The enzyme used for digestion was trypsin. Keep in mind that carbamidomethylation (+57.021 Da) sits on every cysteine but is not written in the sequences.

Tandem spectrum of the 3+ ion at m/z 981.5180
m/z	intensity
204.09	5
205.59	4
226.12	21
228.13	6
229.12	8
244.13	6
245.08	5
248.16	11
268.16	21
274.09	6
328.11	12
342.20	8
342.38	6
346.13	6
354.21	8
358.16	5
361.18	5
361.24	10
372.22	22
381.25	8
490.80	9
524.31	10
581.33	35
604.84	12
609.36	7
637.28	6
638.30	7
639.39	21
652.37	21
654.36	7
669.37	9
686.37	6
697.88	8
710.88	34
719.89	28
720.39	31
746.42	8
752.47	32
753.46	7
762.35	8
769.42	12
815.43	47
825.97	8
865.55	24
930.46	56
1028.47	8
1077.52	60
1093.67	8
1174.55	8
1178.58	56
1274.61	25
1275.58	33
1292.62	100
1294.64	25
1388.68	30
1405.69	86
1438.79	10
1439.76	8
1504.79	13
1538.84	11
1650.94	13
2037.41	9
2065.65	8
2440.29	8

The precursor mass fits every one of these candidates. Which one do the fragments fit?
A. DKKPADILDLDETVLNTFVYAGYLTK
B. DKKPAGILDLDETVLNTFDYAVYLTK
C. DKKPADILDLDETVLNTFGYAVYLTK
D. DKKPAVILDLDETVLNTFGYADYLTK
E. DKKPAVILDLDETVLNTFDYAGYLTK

Option E: DKKPAVILDLDETVLNTFDYAGYLTK.

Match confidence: secure, 99%
Fragment ions:
- y2, 248.16
- y3, 361.24
- y4, 524.31
- y5, 581.33
- y6, 652.37
- y7, 815.43
- y8, 930.46
- y9, 1077.52
- y10, 1178.58
- y11, 1292.62
- y12, 1405.69
- y13, 1504.79
- b2, 244.13
- b3, 372.22
- b6, 639.39
- b7, 752.47
- b8, 865.55
- b9^2+, 490.80
- b10, 1093.67
- b11^2+, 604.84
- b12^2+, 669.37
- b13, 1438.79
- b13^2+, 719.89
- b14^2+, 769.42
- b15, 1650.94
- b15^2+, 825.97
- y11-H2O, 1274.61
- y11-NH3, 1275.58
- y11-NH3^2+, 638.30
- y12-NH3, 1388.68
- b2-H2O, 226.12
- b3-H2O, 354.21
- b13-H2O^2+, 710.88
- internal-LN, 228.13
- internal-LD, 229.12
- internal-DE, 245.08
- internal-PAV, 268.16
- internal-DET-H2O, 328.11
- internal-ILD, 342.20
- internal-DET, 346.13
- internal-LDE, 358.16
- internal-PAVI, 381.25
- internal-PAVILD, 609.36
- b13^2+ isotope, 720.39
- b7 isotope, 753.46